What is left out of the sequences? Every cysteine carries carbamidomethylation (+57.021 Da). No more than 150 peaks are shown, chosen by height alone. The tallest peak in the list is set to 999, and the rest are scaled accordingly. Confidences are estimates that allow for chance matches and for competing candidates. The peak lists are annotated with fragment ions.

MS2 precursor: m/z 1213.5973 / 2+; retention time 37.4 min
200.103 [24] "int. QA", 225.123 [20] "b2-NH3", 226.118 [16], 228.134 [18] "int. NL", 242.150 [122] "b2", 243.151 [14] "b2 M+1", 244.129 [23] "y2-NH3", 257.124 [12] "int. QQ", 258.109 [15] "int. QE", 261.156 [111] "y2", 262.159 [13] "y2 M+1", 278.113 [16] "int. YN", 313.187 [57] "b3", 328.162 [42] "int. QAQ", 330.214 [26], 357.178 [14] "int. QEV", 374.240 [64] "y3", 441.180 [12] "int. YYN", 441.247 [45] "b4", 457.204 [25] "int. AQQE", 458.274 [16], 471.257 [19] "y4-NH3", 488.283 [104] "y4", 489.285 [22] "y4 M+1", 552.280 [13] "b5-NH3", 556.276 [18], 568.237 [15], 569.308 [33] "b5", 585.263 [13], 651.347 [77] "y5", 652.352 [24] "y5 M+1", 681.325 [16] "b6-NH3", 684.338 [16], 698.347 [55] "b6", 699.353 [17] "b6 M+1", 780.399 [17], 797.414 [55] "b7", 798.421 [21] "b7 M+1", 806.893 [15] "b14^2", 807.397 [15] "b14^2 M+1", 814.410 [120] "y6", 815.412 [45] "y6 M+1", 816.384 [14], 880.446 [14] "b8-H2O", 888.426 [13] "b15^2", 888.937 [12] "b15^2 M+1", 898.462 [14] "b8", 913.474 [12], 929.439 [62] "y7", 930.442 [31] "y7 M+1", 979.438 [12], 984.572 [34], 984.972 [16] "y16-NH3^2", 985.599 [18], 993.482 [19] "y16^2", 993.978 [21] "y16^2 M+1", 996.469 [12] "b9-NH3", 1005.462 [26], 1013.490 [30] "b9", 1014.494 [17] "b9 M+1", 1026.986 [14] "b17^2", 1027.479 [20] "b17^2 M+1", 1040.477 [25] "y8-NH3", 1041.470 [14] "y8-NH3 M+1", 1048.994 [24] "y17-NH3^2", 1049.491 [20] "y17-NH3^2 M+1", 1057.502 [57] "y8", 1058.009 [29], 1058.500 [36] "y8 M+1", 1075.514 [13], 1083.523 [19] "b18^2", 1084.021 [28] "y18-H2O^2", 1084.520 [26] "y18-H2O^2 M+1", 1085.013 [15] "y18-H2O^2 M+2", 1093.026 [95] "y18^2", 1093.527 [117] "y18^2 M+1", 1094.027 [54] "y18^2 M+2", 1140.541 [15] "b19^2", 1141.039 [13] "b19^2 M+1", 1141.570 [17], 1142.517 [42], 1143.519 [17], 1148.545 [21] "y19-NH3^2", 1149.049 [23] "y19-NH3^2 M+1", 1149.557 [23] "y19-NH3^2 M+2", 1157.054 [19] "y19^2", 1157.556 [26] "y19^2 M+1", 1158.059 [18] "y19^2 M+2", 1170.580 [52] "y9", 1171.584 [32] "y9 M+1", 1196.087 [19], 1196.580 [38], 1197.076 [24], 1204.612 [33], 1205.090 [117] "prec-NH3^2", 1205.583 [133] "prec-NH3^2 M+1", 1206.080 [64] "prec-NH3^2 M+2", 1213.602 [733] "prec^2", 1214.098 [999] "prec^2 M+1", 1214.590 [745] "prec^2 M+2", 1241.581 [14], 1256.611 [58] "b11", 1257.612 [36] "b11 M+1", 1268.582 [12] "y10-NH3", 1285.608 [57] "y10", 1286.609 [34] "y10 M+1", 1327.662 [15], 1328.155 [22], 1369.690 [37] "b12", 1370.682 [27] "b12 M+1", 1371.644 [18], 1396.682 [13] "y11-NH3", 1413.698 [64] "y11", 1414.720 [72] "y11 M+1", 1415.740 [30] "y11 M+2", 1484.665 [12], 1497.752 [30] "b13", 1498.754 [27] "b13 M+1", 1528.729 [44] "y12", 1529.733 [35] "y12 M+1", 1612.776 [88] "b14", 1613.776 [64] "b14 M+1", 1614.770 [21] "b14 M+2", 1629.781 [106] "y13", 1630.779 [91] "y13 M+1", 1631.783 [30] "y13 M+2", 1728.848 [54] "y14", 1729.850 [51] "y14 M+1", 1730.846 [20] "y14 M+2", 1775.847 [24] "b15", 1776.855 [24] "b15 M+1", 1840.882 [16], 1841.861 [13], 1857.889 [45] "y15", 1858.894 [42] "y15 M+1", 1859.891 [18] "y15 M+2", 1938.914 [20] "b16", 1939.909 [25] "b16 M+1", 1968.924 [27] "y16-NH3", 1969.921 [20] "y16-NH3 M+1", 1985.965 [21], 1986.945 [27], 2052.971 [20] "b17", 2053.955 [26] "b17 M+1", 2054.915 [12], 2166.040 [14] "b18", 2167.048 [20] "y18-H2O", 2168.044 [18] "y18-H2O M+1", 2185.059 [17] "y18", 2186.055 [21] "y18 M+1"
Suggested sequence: IQAQQEVTDKDLQDYYNLNK
ID confidence: 99%
Lower-ranked matches: n/a
PTMs: none; Monoisotopic mass: 2425.1761 Da; Backbone bonds with an ion: 19 of 19; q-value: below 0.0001; From protein: Periplasmic chaperone PpiD (ppiD, A0A6L9JNT7); Location: 203-222; Species: Photorhabdus laumondii; Observed mass: 2425.180 Da; Residues whose order the peaks leave open: none

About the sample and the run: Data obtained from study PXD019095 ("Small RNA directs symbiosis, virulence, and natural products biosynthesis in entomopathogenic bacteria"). The biological material was derived from Photorhabdus laumondii. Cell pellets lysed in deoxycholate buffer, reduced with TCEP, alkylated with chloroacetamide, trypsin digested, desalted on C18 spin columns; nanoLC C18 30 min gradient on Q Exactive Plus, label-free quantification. The peptides result from digestion with trypsin.